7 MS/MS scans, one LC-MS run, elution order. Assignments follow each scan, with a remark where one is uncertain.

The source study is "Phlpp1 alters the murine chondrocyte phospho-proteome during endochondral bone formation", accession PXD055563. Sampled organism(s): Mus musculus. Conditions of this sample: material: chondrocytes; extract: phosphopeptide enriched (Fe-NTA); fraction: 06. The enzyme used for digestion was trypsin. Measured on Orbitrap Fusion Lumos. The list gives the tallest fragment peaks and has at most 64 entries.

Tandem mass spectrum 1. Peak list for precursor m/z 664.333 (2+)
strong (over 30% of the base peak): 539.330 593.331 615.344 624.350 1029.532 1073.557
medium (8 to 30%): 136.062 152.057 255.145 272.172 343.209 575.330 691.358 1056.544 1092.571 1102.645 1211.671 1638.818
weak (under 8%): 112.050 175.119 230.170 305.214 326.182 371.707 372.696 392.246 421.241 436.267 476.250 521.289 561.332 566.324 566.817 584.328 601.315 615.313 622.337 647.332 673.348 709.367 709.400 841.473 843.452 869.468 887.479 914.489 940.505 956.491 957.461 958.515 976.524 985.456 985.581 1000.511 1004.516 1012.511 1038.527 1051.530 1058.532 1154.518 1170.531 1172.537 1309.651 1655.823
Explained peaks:
y1 175.119
y2 272.172
y3 343.209
y5 539.330
b1 392.246
b2 521.289
b3 622.337
b6 985.456
y2-NH3 255.145
y3-NH3 326.182
y7-H3PO4 709.400
b4-H3PO4 691.358
b6-H3PO4 887.479
b7-H3PO4 958.515
a6 957.461
p-H3PO4++ 615.344
tag ion 305.214
Candidates, best first:
  (+304.21)-SETS(+79.97)PVAPR	secure, 99%

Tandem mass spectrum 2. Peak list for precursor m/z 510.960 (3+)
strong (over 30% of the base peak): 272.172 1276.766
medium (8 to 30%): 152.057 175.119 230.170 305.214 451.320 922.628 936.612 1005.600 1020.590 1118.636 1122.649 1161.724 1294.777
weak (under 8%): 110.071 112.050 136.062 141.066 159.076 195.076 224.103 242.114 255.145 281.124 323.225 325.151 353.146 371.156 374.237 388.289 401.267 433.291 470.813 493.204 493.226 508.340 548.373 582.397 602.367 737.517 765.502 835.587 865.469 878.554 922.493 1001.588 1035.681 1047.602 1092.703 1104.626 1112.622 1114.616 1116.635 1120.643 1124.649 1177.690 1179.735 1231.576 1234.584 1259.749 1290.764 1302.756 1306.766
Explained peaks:
y1 175.119
y2 272.172
b1 737.517
b2++ 433.291
b3 936.612
b4 1035.681
b5 1092.703
y2-NH3 255.145
b6-H3PO4 1161.724
tag ion 305.214
Candidates, best first:
  (+304.21)-K(+304.21)QAVGS(+79.97)PR	secure, 99%

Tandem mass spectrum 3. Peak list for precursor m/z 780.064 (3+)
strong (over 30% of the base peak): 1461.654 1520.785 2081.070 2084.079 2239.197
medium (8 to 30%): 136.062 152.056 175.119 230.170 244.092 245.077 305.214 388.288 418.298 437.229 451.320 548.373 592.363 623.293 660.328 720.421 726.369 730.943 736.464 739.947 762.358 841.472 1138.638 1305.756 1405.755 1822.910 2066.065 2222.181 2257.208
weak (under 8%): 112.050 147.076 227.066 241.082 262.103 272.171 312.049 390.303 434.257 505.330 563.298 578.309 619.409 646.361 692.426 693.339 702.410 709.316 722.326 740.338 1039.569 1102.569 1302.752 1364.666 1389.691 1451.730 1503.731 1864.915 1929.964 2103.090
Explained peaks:
y1 175.119
y3 736.464
y6 1039.569
y7 1138.638
b1 418.298
b2 505.330
b3 592.363
b4 720.421
y11-H3PO4 1520.785
y14-H3PO4 1822.910
b4-H2O 702.410
b8-H3PO4 1102.569
a1 390.303
a4 692.426
tag ion 305.214
Candidates, best first:
  (+304.21)-LSSQPS(+79.97)TDVSTDK(+304.21)ER	uncertain, 60%
  (+304.21)-LSSQPST(+79.97)DVSTDK(+304.21)ER	uncertain, 40%
Same sequence; the site is what is uncertain.

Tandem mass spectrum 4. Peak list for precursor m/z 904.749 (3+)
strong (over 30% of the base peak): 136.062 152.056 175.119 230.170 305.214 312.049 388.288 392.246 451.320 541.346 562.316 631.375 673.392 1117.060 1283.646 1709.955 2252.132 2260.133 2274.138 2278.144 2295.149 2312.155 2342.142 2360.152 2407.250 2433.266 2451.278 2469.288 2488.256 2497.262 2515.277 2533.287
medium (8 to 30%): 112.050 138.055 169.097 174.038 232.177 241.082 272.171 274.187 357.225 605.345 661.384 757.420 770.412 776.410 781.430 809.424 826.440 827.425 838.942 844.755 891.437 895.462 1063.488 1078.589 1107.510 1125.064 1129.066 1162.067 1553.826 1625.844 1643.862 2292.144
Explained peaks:
y1 175.119
y2 274.187
y5 605.345
b1 392.246
y3-CH4SO 357.225
y5-CH4SO 541.346
y7-CH4SO 757.420
y12-H3PO4 1625.844
b3-H3PO4 562.316
b4-H3PO4 661.384
b5-H3PO4 776.410
b6-H3PO4 891.437
b8-H3PO4 1107.510
b9-H3PO4++ 770.412
tag ion 305.214
Candidates, best first:
  (+304.21)-STS(+79.97)VDDTDK(+304.21)S(+79.97)SSEAIM(+15.99)VR	outside chance, 25%
  (+304.21)-STS(+79.97)VDDTDK(+304.21)SSS(+79.97)EAIM(+15.99)VR	outside chance, 20%
  (+304.21)-STS(+79.97)VDDTDK(+304.21)SS(+79.97)SEAIM(+15.99)VR	outside chance, 20%
  (+304.21)-ST(+79.97)SVDDTDK(+304.21)S(+79.97)SSEAIM(+15.99)VR	outside chance, 5%
Same sequence; the site is what is uncertain.

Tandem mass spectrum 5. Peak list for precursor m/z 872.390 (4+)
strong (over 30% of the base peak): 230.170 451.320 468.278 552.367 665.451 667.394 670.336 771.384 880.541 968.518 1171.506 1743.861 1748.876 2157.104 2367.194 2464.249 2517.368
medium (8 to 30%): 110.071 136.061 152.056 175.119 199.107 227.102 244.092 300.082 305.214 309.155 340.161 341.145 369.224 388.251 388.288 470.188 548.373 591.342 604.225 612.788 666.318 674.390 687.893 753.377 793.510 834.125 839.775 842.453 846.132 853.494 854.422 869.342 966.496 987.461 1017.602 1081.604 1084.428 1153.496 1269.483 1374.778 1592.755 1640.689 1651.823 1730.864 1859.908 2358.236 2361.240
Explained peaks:
y1 451.320
y2 552.367
y3 665.451
y4 793.510
y5 880.541
y6 1017.602
y11 1651.823
y12 1748.876
b1 468.278
b3 670.336
b4 771.384
b6 987.461
b8 1269.483
y4-H2O++ 388.251
y12-H2O 1730.864
y13-H2O 1859.908
b4-H2O 753.377
b5-H2O 854.422
b8-H3PO4 1171.506
b12-H3PO4 1640.689
int PE-CO 199.107
int PE 227.102
int EN 244.092
int PEN 341.145
int PENE 470.188
int PFDED 604.225
H immonium 110.071
tag ion 305.214
Candidates, best first:
  (+304.21)-YSDTTDS(+79.97)DPENEPFDEDQHSQITK(+304.21)	secure, 98%

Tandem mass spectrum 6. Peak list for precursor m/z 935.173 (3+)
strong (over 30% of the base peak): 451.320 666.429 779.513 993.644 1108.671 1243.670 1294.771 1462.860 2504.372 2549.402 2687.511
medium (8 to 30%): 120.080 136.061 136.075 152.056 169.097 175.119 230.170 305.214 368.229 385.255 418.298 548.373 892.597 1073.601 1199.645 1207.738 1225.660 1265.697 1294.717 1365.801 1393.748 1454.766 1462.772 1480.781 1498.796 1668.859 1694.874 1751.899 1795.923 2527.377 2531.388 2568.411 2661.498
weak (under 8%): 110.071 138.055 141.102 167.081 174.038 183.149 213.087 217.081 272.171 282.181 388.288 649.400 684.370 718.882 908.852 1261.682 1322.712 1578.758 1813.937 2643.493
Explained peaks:
y1 175.119
y3 385.255
y6 666.429
y7 779.513
y8 892.597
y9 993.644
y10 1108.671
y11 1207.738
y12 1294.771
y13 1365.801
y14 1462.860
b8 1073.601
y3-NH3 368.229
y6-NH3 649.400
b10-H3PO4 1243.670
b13-H3PO4 1498.796
b13-H2O 1578.758
b16-H3PO4 1813.937
int PA-CO 141.102
int PA 169.097
int DT 217.081
int LPA 282.181
tag ion 305.214
Candidates, best first:
  (+304.21)-ARPAAQSSTS(+79.97)PASVDTLLPALPLR	probable, 90%
  (+304.21)-ARPAAQSST(+79.97)SPASVDTLLPALPLR	outside chance, 5%
Same sequence; the site is what is uncertain.

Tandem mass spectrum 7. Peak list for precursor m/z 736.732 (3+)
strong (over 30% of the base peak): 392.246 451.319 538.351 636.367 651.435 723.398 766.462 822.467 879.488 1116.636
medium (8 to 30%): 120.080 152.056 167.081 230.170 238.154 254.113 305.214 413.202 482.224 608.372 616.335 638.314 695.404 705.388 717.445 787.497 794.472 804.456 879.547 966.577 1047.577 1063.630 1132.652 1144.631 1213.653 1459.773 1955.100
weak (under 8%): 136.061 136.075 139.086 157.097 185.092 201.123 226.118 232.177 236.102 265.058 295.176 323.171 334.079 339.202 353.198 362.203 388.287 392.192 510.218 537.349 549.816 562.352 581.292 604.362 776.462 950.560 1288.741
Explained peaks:
y1 451.319
y2 538.351
y3 651.435
y4 766.462
y5 879.547
y6 966.577
y7 1063.630
b1 392.246
b3 636.367
b4 723.398
b5 822.467
b6 879.488
y8-H3PO4 1132.652
y10-H3PO4 1288.741
b4-H2O 705.388
b5-H2O 804.456
b8-H3PO4 1047.577
b9-H3PO4 1144.631
b12-H3PO4 1459.773
a3 608.372
a4 695.404
a5 794.472
int VG 157.097
int PS-H2O 167.081
int PS 185.092
int SL 201.123
int S(+79.97)P 265.058
int PSLD 413.202
F immonium 120.080
tag ion 305.214
Candidates, best first:
  (+304.21)-SPFSVGVS(+79.97)PSLDLSK(+304.21)	secure, 99%